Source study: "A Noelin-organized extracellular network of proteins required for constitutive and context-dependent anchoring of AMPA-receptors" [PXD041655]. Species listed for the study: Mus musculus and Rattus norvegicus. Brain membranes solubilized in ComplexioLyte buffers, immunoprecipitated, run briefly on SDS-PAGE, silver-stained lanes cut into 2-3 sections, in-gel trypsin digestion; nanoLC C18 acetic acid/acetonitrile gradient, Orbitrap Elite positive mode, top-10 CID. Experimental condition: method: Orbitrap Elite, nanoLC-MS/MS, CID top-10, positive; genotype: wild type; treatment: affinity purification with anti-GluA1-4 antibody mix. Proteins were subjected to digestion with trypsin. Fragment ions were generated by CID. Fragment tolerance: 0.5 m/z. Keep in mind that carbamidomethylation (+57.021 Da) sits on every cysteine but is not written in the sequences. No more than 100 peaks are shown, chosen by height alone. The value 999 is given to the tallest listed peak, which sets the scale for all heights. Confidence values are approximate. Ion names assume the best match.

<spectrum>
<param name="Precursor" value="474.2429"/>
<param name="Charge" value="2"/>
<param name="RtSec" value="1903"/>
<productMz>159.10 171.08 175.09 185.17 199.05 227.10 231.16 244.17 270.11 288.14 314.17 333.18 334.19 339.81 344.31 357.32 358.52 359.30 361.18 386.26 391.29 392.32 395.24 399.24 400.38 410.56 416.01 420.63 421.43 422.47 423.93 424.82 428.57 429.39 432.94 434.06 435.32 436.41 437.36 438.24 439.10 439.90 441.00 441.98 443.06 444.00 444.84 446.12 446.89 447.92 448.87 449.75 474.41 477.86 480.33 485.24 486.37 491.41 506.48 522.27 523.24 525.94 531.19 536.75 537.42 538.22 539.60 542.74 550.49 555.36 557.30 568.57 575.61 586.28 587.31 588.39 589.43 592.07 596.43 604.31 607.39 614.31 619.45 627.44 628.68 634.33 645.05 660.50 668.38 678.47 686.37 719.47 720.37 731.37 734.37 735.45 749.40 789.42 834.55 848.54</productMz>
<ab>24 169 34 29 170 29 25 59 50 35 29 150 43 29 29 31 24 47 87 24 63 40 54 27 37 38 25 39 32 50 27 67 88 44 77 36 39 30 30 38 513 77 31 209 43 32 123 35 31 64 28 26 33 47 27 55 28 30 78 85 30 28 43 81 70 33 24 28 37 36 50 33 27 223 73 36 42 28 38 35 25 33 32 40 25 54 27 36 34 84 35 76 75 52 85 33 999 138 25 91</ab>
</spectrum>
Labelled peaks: 244.17 y2; 391.29 y3; 634.33 y5; 749.40 y6; 848.54 y7; 199.05 b2; 314.17 b3; 557.30 b5; 686.37 b6-H2O; 171.08 a2
Ranking:
#1 VVS[Formyl]QDFPK, 0.90
Mods: formylation on S3; Calculated monoisotopic mass: 946.4760 Da; Mass error: -5.0 ppm; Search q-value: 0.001; Measured neutral mass: 946.471 Da; Residues the ladder does not order: Q4-D5, P7-K8